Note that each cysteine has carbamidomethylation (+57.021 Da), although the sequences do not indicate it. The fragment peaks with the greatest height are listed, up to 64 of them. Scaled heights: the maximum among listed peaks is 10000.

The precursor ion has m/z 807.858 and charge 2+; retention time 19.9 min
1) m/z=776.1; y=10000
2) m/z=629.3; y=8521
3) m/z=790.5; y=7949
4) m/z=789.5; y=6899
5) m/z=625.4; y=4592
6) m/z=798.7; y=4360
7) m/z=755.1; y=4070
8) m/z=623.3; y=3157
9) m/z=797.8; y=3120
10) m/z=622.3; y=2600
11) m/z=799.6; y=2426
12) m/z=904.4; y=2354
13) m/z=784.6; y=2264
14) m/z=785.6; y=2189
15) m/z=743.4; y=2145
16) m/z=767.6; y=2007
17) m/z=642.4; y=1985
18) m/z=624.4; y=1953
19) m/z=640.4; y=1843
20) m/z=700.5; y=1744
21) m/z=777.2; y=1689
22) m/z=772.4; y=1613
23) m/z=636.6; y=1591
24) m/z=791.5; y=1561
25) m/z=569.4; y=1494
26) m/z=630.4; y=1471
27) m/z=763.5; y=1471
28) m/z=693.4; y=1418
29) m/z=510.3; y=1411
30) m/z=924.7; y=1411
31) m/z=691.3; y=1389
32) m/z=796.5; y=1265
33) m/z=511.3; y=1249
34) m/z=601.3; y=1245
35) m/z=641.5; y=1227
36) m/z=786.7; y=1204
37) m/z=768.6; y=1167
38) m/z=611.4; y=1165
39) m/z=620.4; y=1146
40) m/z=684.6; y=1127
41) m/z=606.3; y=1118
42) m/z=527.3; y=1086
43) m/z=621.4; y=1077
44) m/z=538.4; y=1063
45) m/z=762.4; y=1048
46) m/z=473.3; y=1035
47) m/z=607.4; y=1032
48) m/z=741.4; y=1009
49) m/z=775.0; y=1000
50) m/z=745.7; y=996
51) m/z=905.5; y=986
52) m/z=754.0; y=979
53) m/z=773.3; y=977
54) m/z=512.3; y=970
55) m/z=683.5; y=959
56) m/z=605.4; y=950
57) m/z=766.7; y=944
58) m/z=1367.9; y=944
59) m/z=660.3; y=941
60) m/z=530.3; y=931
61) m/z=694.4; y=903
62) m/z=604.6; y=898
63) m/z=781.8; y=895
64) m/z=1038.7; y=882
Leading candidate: NIDADTEM[Oxidation]RDSFGK (0.90)
Modified residues: oxidation on M8; Molecular formula: C65H103N19O27S; Calculated monoisotopic mass: 1613.6992 Da; Matched intensity: 5%; Backbone bonds with an ion: 1 of 13; Source protein: Flotillin-like protein FloA (floA, P54466); Location: 306-319
Fragment ions:
601.3 → y10(2+)
741.4 → b7-18
798.7 → precursor-18(2+)

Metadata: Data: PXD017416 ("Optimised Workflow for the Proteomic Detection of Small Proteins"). Biological source: Bacillus subtilis subsp. subtilis str. 168. The sample: strain: 168 trp+; material: cells (intracellular proteins); extract: Lys-C digest; method: LTQ Orbitrap Elite, CID. The technique used to fragment the peptides was CID. Expect fragment mass errors of up to 0.5 m/z.